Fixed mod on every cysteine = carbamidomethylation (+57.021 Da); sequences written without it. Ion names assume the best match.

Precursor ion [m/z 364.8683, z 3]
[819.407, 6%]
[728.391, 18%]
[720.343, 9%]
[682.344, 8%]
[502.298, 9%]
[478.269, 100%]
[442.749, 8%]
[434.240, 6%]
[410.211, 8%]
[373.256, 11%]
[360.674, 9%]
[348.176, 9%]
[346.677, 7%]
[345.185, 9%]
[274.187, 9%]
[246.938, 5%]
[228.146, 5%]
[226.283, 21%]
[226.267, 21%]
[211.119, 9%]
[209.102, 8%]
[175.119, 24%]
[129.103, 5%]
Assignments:
| m/z | ion |
|---|---|
| 175.119 | y(1) +R |
| 274.187 | y(2) +V |
| 373.256 | y(3) +V |
| 502.298 | y(4) +E |
| 728.391 | y(6) +PE |
| 442.749 | y(7)++ +R |
| 478.269 | y(8)++ +A |
| 209.102 | b(2) +HA |
| 720.343 | b(6) |
| 360.674 | b(6)++ |
| 819.407 | b(7) +V |
| 410.211 | b(7)++ |
| 434.240 | y(7)-NH3++ |
| 348.176 | b(3)-NH3 |
| 228.146 | AR internal |
Best hit: HARPEEVVR
Probability: 99%
Error: -0.5 ppm | Share of listed intensity explained: 74% | Neutral mass: 1091.583 Da | Order taken from the database: P4-E5

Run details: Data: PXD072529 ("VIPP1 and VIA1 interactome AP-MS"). Organisms in this study: Synechocystis sp. PCC 6803 and Chlamydomonas reinhardtii. Digitonin lysis, anti-VIPP1 (Protein A Dynabeads) or anti-FLAG M2 immunoprecipitation, SDS-PAGE, in-gel reduction, alkylation and trypsin digestion; nano-LC C18 with Orbitrap Exploris 480 FAIMS DDA or Orbitrap Astral DIA. Sample details: extract: co-immunoprecipitation eluate, in-gel trypsin digest. The peptides come from proteins digested with trypsin. The data were collected using HCD fragmentation.